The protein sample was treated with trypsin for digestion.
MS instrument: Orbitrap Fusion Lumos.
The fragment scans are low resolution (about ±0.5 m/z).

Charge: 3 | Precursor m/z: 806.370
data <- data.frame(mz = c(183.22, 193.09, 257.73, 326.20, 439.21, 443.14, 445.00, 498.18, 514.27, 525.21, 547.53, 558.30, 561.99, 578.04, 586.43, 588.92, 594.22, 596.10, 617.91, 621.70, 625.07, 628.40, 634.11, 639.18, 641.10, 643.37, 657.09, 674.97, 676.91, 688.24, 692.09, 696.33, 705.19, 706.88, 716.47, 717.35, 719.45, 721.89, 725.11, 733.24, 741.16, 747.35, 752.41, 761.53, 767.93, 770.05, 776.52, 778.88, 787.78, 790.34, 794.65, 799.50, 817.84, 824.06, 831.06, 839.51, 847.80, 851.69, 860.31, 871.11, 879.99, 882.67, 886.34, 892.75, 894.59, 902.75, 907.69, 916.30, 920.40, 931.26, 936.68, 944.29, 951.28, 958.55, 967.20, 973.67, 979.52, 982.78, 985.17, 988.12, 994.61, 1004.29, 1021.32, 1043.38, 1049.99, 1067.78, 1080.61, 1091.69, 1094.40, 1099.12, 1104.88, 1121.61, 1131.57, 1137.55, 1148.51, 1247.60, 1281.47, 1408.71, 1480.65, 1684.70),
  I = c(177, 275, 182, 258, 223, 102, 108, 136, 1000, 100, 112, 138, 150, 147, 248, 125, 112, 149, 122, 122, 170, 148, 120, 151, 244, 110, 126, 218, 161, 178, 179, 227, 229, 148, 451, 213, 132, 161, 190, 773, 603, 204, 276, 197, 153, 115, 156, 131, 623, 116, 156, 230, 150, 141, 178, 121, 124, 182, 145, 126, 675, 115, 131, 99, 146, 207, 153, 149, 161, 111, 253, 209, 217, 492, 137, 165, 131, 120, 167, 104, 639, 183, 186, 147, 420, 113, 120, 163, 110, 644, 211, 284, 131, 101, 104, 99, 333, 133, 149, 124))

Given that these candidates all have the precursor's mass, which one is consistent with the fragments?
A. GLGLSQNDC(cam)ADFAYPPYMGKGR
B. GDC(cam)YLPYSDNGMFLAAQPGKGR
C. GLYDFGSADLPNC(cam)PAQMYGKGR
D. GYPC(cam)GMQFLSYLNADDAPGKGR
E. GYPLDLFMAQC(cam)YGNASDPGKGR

Option E: GYPLDLFMAQC(cam)YGNASDPGKGR. Totals of matched b and y ions: 4 for A, 4 for B, 7 for C, 8 for D and 15 for E.

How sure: secure, 99%
Marked peaks: y5 at 514.27 | y7 at 716.47 | y10 at 958.55 | y11 at 1121.61 | y12 at 1281.47 | y14 at 1480.65 | y14^2+ at 741.16 | y16^2+ at 879.99 | y17^2+ at 936.68 | y20^2+ at 1099.12 | y20^3+ at 733.24 | b15^2+ at 851.69 | a2 at 193.09 | y21^3+ or y8 at 787.78 | y7 13C at 717.35